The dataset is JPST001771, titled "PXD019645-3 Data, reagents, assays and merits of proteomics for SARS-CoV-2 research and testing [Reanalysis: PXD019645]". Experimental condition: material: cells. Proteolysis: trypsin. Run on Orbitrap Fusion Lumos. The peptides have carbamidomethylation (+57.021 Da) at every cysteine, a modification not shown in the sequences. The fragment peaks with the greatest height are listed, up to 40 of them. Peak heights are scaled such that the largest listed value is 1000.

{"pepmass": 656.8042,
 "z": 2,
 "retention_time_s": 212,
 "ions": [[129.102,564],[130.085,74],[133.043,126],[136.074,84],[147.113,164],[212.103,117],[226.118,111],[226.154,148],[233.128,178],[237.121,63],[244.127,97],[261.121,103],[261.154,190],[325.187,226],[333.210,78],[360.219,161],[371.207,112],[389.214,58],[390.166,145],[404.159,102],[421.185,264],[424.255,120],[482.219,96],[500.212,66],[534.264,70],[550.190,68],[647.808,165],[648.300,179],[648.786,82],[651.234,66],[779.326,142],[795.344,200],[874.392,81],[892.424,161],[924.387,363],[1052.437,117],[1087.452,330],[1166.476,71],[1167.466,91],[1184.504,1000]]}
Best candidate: KPYECTLCNK
Posterior probability: 99%
PTMs: only the fixed ones
Molecular formula: C55H89N15O18S2
Monoisotopic mass: 1311.5951 Da
Error: -1.0 ppm
Intensity explained: 82%
Backbone bonds with an ion: 8 of 9
Observed mass: 1311.594 Da
Peak identities: y1 147.113, y2 261.154, y3 421.185, y4 534.264, y6 795.344, y7 924.387, y8 1087.452, y9 1184.504, b2 226.154, b3 389.214, b6 779.326, b6²⁺ 390.166, b7 892.424, b8 1052.437, b9 1166.476, y1-H2O 129.102, y1-NH3 130.085, y2-NH3 244.127, y3-NH3 404.159, y9-NH3 1167.466, b3-H2O 371.207, b7-H2O 874.392, precursor-H2O²⁺ 647.808, precursor-NH3²⁺ 648.300, internal-PY-CO 233.128, internal-PY 261.121, internal-PYEC 550.190, Imm-C(cam) 133.043, Imm-Y 136.074